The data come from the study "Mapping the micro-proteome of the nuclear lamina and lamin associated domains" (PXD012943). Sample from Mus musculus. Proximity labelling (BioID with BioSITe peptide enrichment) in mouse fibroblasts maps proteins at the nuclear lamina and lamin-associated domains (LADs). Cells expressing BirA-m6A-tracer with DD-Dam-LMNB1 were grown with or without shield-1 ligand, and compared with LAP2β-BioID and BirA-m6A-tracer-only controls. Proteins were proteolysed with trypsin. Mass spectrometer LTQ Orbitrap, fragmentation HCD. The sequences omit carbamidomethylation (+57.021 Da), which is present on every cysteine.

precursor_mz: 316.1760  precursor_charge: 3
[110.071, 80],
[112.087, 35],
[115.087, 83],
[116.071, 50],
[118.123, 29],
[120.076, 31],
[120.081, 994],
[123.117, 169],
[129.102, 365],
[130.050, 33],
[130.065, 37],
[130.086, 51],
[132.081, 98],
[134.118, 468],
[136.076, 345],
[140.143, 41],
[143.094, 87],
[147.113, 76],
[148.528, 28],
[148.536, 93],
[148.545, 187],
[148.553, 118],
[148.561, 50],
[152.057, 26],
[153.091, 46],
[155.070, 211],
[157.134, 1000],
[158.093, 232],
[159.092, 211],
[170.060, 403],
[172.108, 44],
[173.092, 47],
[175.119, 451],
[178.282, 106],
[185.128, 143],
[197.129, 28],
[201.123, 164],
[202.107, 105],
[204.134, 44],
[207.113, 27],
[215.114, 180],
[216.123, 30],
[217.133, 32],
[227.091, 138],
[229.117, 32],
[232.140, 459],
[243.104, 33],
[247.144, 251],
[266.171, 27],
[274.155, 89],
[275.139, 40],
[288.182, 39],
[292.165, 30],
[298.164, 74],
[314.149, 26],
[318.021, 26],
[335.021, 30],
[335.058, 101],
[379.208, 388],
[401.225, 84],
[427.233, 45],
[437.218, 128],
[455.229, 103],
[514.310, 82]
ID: KYYLFGR - near certain, 98%
PTMs: none
Elemental formula: C47H67N11O10
Theoretical neutral mass: 945.5072 Da
Source protein: Nuclear inhibitor of protein phosphatase 1 (Ppp1r8, Q8R3G1)
Protein positions: 47-53
Measured neutral mass: 945.506 Da
Order not shown by the fragments: K1-Y2
Interpreted peaks:
[110.071, 80] n/a,
[112.087, 35] imm R-NH3,
[115.087, 83] n/a,
[116.071, 50] n/a,
[118.123, 29] n/a,
[120.076, 31] n/a,
[120.081, 994] imm F,
[123.117, 169] n/a,
[129.102, 365] n/a,
[130.050, 33] n/a,
[130.065, 37] n/a,
[130.086, 51] n/a,
[132.081, 98] n/a,
[134.118, 468] n/a,
[136.076, 345] imm Y,
[140.143, 41] n/a,
[143.094, 87] n/a,
[147.113, 76] n/a,
[148.528, 28] n/a,
[148.536, 93] n/a,
[148.545, 187] n/a,
[148.553, 118] n/a,
[148.561, 50] n/a,
[152.057, 26] n/a,
[153.091, 46] n/a,
[155.070, 211] n/a,
[157.134, 1000] n/a,
[158.093, 232] y1-NH3,
[159.092, 211] n/a,
[170.060, 403] n/a,
[172.108, 44] n/a,
[173.092, 47] n/a,
[175.119, 451] y1,
[178.282, 106] n/a,
[185.128, 143] n/a,
[197.129, 28] n/a,
[201.123, 164] n/a,
[202.107, 105] n/a,
[204.134, 44] n/a,
[207.113, 27] n/a,
[215.114, 180] y2-NH3,
[216.123, 30] n/a,
[217.133, 32] n/a,
[227.091, 138] n/a,
[229.117, 32] n/a,
[232.140, 459] y2,
[243.104, 33] n/a,
[247.144, 251] n/a,
[266.171, 27] n/a,
[274.155, 89] b2-H2O,
[275.139, 40] b2-NH3,
[288.182, 39] n/a,
[292.165, 30] b2,
[298.164, 74] n/a,
[314.149, 26] n/a,
[318.021, 26] n/a,
[335.021, 30] n/a,
[335.058, 101] n/a,
[379.208, 388] y3,
[401.225, 84] n/a,
[427.233, 45] a3,
[437.218, 128] b3-H2O,
[455.229, 103] b3,
[514.310, 82] n/a